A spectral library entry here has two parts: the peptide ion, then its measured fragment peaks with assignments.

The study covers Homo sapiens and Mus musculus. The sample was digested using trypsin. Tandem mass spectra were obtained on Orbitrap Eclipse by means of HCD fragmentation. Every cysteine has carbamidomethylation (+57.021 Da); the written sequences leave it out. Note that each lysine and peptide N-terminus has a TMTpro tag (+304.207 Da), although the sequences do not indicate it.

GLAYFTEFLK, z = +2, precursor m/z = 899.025
1642.9349=52
1641.9235=45
1234.6490=61
1233.6519=39 "b8+"
1086.5797=85 "b7+"
1069.5701=44
1068.5686=33 "b7-H2O+"
1059.5841=27
958.5395=55 "b6+ isotope"
957.5345=46 "b6+"
941.5595=50 "y5+"
856.4883=89 "b5+"
840.5145=29 "y4+"
829.4942=38
828.4962=34 "a5+"
712.4765=59
711.4749=29 "y3+"
709.4203=197 "b4+"
681.4258=87 "a4+"
660.3994=71
598.3901=28
564.4042=97 "y2+"
561.3304=39
546.3574=335 "b3+"
518.3608=42 "a3+"
475.3202=191 "b2+"
451.3201=272 "y1+"
447.3252=139 "a2+"
390.3039=29
388.2881=47
376.2530=27
362.2361=239 "b1+"
305.2145=156 "whole tag"
230.1701=225
213.0869=40
181.4775=1000
181.4678=28
175.1189=31
136.0755=80 "immonium Y"
120.0806=113 "immonium F"
Match confidence: 99%

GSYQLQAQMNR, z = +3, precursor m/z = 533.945
860.4391=283 "y7+"
853.4722=72 "b5+"
747.3561=451 "y6+"
740.3890=666 "b4+"
730.3297=249 "y6-NH3+"
729.3458=69
712.3943=161 "a4+"
707.3517=97
629.3572=229
619.2975=663 "y5+"
612.3307=643 "b3+"
594.3200=93 "b3-H2O+"
584.3361=286 "a3+"
548.2606=249 "y4+"
531.2343=107 "y4-NH3+"
502.3080=80
449.2676=1000 "b2+"
431.2571=180 "b2-H2O+"
421.2728=176 "a2+"
420.2413=73
420.2022=181 "y3+"
403.1755=88 "y3-NH3+"
362.2356=195 "b1+"
311.1348=117
305.2143=116 "whole tag"
289.1615=84 "y2+"
272.1351=149 "y2-NH3+"
255.1085=78
224.6453=112
200.1027=144 "int QA"
197.1282=80
181.4796=140
181.4728=105
175.1187=256 "y1+"
149.6230=72
149.6135=114
149.6082=193
149.6029=131
149.5935=70
136.0754=703 "immonium Y"
Match confidence: 99%

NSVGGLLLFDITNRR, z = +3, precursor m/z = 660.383
1357.7568=250 "y12-NH3+"
1218.6821=108
1130.6307=182 "y9-NH3+"
1017.5465=241 "y8-NH3+"
974.5408=100
945.5681=271 "b7+"
921.4896=122 "y7+"
912.5120=200
912.0119=162
909.5027=544
904.4637=325 "y7-NH3+"
900.9912=190
861.4568=111
832.4841=573 "b6+"
804.4894=130 "a6+"
780.9467=107 "y14++"
757.3948=181 "y6-NH3+"
719.4005=745 "b5+"
662.3789=100 "b4+"
642.3682=248 "y5-NH3+"
632.4049=188
605.3578=111 "b3+"
589.3632=387
529.2840=134 "y4-NH3+"
506.2895=266 "b2+"
503.2930=159
451.3201=326
419.2578=191 "b1+"
418.2982=145
404.2826=174
388.2885=100
331.6931=115
330.2010=370 "y5++"
305.2144=269 "whole tag"
233.1799=99
230.1701=129
181.4756=1000
175.1188=586 "y1+"
136.0755=146
120.0806=367 "immonium F"
Match confidence: 99%

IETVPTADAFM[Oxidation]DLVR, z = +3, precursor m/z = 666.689
1187.6040=282 "y11-CH4SO+"
1169.5941=83
1154.5498=67 "y10+"
1100.5364=104
1090.5515=257 "y10-CH4SO+"
1053.5029=92 "y9+"
989.5042=252 "y9-CH4SO+"
982.4655=93 "y8+"
918.4670=238 "y8-CH4SO+"
867.4380=101 "y7+"
803.4406=396 "y7-CH4SO+"
796.4024=79 "y6+"
747.4571=344 "b4+"
732.4040=207 "y6-CH4SO+"
729.4469=154 "b4-H2O+"
719.4625=169 "a4+"
649.3342=63 "y5+"
648.3890=1000 "b3+"
630.3786=478 "b3-H2O+"
620.3940=143 "a3+"
604.3629=158
598.3883=65
585.3359=120 "y5-CH4SO+"
547.3415=681 "b2+"
502.2987=117 "y4+"
451.3204=159
418.2989=485 "b1+"
390.3040=220 "a1+"
387.2718=300 "y3+"
385.1721=171 "int PTAD"
328.1982=80
305.2147=150 "whole tag"
252.1344=92
233.1804=76
199.1078=120 "int PT"
181.4784=211
181.0972=210 "int PT-H2O"
175.1190=244 "y1+"
171.1128=210 "int PT-CO"
120.0807=153 "immonium F"
Match confidence: 99%